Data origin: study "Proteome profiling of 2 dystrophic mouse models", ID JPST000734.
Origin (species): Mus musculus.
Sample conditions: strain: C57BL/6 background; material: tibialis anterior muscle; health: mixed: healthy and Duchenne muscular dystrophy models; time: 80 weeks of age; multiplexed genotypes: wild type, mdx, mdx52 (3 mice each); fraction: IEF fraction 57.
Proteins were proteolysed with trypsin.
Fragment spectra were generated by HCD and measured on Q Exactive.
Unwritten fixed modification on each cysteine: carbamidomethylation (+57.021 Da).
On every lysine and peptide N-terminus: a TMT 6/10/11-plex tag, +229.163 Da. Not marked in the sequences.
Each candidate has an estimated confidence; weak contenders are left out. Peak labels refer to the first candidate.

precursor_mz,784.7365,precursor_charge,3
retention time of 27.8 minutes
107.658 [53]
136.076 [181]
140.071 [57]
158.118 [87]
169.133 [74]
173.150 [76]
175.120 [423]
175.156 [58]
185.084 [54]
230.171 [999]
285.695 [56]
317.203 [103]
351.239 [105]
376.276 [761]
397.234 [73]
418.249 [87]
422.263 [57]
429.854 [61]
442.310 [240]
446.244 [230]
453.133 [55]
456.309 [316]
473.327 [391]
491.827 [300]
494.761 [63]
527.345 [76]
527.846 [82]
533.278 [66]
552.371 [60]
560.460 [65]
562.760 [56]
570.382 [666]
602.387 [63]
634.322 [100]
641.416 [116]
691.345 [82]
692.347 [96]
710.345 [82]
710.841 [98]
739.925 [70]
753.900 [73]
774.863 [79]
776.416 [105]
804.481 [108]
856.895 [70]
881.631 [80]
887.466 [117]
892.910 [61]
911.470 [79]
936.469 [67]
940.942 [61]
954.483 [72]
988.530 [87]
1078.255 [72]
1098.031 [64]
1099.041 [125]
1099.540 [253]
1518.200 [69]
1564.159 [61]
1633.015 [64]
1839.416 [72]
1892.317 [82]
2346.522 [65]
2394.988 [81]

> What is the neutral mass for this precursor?
From (m/z − 1.00728) × 3 we get 2351.188 Da.

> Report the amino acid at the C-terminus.
K, that is, lysine.

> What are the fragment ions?
376.28 is y1, 473.33 is y2, 570.38 is y3, 285.70 is y3++, 641.42 is y4, 804.48 is y5, 317.20 is b1, 446.24 is b2, 533.28 is b3, 634.32 is b4, 691.35 is b5, 887.47 is b7, 710.35 is b11++, 774.86 is b12++, 552.37 is y3-H2O, 418.25 is a2, 136.08 is imm(Y), 230.17 is tag ion, 710.84 is b11++ isotope

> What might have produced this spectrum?
1. SESTGPVTCRDEYAPPK | 99%

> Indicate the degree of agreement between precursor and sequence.
The calculated m/z comes out at 784.7350, for an error of +1.9 ppm.

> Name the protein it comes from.
Titin (Ttn, A2ASS6), residues 30818 to 30834.